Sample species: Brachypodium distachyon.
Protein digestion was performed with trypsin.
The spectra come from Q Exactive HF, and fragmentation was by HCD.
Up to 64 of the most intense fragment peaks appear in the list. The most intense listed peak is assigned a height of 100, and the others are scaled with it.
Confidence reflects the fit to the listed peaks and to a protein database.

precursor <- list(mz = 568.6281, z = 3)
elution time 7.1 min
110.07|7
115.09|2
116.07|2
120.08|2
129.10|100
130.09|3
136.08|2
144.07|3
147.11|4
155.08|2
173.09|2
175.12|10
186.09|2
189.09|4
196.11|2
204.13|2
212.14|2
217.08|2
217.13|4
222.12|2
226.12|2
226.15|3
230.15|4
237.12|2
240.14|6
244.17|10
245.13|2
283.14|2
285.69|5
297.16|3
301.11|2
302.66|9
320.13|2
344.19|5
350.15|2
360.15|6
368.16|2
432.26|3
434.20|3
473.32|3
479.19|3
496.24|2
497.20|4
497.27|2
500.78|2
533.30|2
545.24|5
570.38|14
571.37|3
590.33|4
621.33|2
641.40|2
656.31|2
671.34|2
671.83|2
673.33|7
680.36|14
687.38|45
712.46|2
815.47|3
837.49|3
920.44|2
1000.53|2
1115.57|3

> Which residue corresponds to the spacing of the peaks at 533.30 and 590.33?
They sit 57.03 apart, and that matches glycine (G) (residue mass 57.02).

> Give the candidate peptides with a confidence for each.
DTKPFDGQKPGTSGLR
ID confidence: firm

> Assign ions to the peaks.
- y7+, 687.38
- y13++, 680.36
- y1+, 175.12
- internal-PFDGQK, 673.33
- internal-PFD, 360.15
- y7++, 344.19
- internal-PFDGQ, 545.24
- a2+, 189.09
- y6+, 590.33
- y8+, 815.47
- y4+, 432.26
- y11+, 1115.57
- b2+, 217.08
- internal-DGQ, 301.11
- imm F, 120.08
- y10++, 500.78
- y13-NH3++, 671.83
- y5+, 533.30
- y13-H2O++, 671.34
- b3++, 173.09

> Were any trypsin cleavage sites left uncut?
No missed cleavages.